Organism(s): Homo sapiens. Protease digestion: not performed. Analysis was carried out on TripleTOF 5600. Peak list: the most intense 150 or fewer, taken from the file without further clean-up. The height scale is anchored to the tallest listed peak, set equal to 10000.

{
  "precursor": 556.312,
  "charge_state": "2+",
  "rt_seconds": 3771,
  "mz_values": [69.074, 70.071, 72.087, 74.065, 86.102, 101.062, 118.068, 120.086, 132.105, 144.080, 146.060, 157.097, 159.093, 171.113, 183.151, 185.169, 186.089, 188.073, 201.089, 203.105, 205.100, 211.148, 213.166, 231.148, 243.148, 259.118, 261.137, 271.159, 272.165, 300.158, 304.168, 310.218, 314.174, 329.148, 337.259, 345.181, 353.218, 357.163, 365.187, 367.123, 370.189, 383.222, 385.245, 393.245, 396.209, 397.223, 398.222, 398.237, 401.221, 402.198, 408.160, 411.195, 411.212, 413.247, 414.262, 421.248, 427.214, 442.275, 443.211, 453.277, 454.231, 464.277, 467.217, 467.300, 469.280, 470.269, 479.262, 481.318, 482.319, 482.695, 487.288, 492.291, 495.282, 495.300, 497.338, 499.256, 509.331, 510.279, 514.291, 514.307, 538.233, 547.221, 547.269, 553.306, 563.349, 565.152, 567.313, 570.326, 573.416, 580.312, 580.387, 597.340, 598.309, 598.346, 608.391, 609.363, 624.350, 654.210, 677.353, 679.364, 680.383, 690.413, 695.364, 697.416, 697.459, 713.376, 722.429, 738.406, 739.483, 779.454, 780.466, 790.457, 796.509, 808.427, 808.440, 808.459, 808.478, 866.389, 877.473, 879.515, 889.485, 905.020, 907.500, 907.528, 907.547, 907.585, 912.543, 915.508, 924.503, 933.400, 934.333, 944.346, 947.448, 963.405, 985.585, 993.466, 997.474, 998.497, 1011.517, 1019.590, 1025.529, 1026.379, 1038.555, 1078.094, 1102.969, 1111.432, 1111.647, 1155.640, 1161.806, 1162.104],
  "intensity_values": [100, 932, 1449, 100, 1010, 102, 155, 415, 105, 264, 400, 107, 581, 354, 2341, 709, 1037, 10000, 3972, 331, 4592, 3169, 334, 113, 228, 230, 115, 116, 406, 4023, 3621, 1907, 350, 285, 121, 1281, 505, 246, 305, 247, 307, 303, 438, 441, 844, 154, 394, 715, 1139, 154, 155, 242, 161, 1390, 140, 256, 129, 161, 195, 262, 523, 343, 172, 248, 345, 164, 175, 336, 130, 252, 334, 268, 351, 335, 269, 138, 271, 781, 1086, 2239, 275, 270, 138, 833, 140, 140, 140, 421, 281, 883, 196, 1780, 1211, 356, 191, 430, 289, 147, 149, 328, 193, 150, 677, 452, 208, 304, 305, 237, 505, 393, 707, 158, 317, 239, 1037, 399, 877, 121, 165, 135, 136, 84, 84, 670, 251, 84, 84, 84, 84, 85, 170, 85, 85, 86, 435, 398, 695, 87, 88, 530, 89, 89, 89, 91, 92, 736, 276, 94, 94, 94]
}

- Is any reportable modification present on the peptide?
  No.

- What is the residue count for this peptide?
  10 residues long.

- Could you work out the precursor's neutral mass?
  Mass (neutral) 1110.609 Da, computed as (m/z − 1.00728) × 2.

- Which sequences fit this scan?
  AEVLGQPIVW (prob. 0.99)

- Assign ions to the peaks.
  * 159.093 = imm W
* 201.089 = b2
* 205.100 = y1
* 272.165 = a3
* 300.158 = b3
* 304.168 = y2
* 310.218 = PIV internal
* 385.245 = a4
* 413.247 = b4
* 470.269 = b5
* 514.307 = y4
* 570.326 = a6
* 580.312 = b6-H2O
* 598.309 = b6
* 695.364 = b7
* 780.466 = a8
* 790.457 = b8-H2O
* 808.459 = b8
* 907.528 = b9

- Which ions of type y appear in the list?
  y1, y2 and y4.

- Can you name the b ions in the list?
  b2, b3, b4, b5, b6, b7, b8 and b9.